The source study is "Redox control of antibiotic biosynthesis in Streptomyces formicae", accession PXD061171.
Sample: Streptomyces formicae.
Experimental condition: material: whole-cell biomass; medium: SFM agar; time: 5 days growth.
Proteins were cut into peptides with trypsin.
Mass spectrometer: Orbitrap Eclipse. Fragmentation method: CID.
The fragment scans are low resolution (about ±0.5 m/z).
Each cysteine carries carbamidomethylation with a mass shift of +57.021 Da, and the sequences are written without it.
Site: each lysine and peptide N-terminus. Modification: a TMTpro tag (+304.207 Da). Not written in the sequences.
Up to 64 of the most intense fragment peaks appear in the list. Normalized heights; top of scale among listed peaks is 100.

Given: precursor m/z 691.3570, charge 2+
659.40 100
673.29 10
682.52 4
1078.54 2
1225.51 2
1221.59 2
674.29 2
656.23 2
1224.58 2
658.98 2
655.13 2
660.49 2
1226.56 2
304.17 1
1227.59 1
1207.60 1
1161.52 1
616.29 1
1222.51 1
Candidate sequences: {"GQIQAM(ox)EER": "90%"}
PTMs: oxidation on M6 | Chemical formula: C50[13C]7H97N15[15N]2O20S | Mass error: +0.2 ppm | Explained intensity: 6% | Bond coverage: 2 of 8 | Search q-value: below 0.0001 | Protein: Elongation factor G (fusA, A0ABY3WDV1) | Species: Streptomyces formicae | Order not fixed by the main ion series: G1-E7
Assignments:
y2 +ER 304.17
b7 1078.54
b8 +E 1207.60
prec-H2O 2+ 682.52